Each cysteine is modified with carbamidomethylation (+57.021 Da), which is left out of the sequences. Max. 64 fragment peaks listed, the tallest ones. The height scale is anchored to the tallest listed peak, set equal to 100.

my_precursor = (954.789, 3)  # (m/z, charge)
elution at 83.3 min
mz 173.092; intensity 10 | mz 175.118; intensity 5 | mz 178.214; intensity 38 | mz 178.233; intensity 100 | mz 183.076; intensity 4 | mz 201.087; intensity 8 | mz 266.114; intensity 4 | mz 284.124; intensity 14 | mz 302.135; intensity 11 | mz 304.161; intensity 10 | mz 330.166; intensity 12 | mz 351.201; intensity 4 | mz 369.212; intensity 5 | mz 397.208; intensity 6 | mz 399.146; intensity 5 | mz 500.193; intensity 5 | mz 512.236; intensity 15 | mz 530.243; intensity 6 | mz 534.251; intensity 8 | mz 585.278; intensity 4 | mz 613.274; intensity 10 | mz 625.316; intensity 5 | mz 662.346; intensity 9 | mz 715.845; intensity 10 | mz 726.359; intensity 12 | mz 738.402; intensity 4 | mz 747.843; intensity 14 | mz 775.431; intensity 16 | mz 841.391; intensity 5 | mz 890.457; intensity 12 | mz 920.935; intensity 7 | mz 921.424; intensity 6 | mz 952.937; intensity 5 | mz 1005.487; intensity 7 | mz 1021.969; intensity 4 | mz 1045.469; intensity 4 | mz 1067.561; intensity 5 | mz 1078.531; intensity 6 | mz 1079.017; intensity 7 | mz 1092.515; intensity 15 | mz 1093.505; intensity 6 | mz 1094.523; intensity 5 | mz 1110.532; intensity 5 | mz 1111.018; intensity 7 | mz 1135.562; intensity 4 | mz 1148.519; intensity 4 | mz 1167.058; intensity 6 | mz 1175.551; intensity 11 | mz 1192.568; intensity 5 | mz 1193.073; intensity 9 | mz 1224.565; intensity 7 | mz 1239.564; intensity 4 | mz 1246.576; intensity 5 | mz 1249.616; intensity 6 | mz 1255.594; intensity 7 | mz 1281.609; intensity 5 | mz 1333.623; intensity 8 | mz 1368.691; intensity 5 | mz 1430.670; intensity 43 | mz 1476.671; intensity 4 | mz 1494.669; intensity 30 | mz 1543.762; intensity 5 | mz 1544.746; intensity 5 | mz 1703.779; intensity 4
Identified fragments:
175.118,y1 +R
304.161,y2 +E
534.251,y4 +TE
662.346,y5 +K
775.431,y6 +L
890.457,y7 +D
1005.487,y8 +D
1092.515,y9 +S
1239.564,y10 +M[+15.9949]
1494.669,y13 +PSA
747.843,y13^2
952.937,y16^2 +HCI
1110.532,y19^2 +LTT
1167.058,y20^2 +I
1224.565,y21^2 +D
201.087,b2 +EA
302.135,b3 +T
530.243,b5 +LD
1255.594,b11
1368.691,b12 +I
1175.551,y10-CH4SO
1333.623,y12-CH4SO
1430.670,y13-CH4SO
1476.671,y13-H2O
715.845,y13-CH4SO^2
1543.762,y14-CH4SO
1703.779,y15-CH4SO
1045.469,y18-NH3^2
1192.568,y21-CH4SO^2
183.076,b2-H2O
284.124,b3-H2O
397.208,b4-H2O
512.236,b5-H2O
625.316,b6-H2O
738.402,b7-H2O
173.092,a2
330.166,int. TLD
369.212,int. IPSA
399.146,int. THC
500.193,int. TTHC
1193.073,y21-CH4SO^2 13C
Rank 1: EATLDILTTHCIPSAM[+15.9949]SDDLKTEER
Assignment confidence: confident
Molecular formula: C118H196N32O46S2
Backbone bonds with an ion: 17 of 24
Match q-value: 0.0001
Observed mass: 2861.345 Da
Residues whose order the peaks leave open: E1-A2, L7-T9, H10-C11, P13-A15, T22-E23

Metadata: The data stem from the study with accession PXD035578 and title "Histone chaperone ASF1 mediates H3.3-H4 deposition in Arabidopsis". Organism: Arabidopsis thaliana. Experimental condition: strain: Col-0; method: IP-MS, 140 min gradient, Orbitrap. The peptides come from proteins digested with trypsin. Frag. method: HCD.